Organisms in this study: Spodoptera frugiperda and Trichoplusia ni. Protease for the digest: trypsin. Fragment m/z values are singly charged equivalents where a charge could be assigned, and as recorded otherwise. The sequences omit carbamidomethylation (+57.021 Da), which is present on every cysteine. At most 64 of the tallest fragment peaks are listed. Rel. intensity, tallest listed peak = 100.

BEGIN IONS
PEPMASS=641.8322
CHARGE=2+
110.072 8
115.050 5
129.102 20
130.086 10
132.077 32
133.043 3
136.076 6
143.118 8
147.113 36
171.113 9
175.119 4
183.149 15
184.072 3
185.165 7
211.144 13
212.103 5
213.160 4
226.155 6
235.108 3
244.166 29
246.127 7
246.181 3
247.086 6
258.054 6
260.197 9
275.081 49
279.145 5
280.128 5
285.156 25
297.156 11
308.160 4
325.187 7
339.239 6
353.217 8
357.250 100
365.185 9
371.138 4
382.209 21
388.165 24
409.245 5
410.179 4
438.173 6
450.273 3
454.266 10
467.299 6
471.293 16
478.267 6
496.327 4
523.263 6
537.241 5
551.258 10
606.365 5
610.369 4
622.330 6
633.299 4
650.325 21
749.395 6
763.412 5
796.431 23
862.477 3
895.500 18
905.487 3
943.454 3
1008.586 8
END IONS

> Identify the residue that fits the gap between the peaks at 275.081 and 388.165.
gap=113.084; residue=leucine or isoleucine (L/I); residue mass=113.084

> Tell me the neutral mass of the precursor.
1281.650 Da = 2 × (m/z − 1.00728).

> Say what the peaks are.
147.113 y1; 246.181 y2; 496.327 y4; 610.369 y5; 796.431 y7; 895.500 y8; 1008.586 y9; 275.081 b2; 388.165 b3; 129.102 y1-H2O; 130.086 y1-NH3; 258.054 b2-NH3; 371.138 b3-NH3; 247.086 a2; 438.173 int(GENH); 110.072 imm(H); 133.043 imm(C(cam))

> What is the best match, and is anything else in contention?
NCLVGENHLVK - firm, 99%

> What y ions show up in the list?
y1, y2, y4, y5, y7, y8 and y9.

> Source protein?
Tyrosine-protein kinase (LOC118275722, A0A9R0DEI7, Spodoptera frugiperda), residues 397 to 407.